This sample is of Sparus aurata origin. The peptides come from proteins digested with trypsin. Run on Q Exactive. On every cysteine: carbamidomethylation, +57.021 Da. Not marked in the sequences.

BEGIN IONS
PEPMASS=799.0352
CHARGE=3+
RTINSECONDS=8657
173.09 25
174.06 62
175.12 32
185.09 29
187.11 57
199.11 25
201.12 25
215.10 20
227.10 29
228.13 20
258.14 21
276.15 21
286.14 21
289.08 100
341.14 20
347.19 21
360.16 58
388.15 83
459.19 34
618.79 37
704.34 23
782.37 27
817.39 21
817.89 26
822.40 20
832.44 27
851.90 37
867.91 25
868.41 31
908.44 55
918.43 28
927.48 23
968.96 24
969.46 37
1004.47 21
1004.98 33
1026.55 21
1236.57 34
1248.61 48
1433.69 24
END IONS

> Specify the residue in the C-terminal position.
The residue is lysine (K).

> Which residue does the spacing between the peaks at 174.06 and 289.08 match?
A residue mass of 115.03, that of aspartate (D), matches the observed gap of 115.02.

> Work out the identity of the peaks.
276.15 → y2 +EK
347.19 → y3 +A
704.34 → y6 +DEL
832.44 → y7 +K
1248.61 → y11
1433.69 → y13 +NA
817.39 → y15^2 +AE
867.91 → y16^2 +T
918.43 → y17^2 +T
968.96 → y18^2 +T
1004.47 → y19^2 +A
174.06 → b1 +[Acetyl]-M
289.08 → b2 +D
388.15 → b3 +V
459.19 → b4 +A
258.14 → y2-H2O
360.16 → a3
173.09 → internal-AT
187.11 → internal-DV-CO
215.10 → internal-DV
286.14 → internal-DVA
817.89 → y15^2 M+1
868.41 → y16^2 M+1
969.46 → y18^2 M+1
1004.98 → y19^2 M+1

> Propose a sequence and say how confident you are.
[Acetyl]-MDVATTTAENAGEMVKDELAEK (0.99)

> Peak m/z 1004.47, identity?
The peak at m/z 1004.47 is assigned to y19^2, which represents the last 19 residues (ATTTAENAGEMVKDELAEK), charge 2+.

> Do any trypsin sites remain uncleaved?
The missed-cleavage count is 1, with no cut after K16.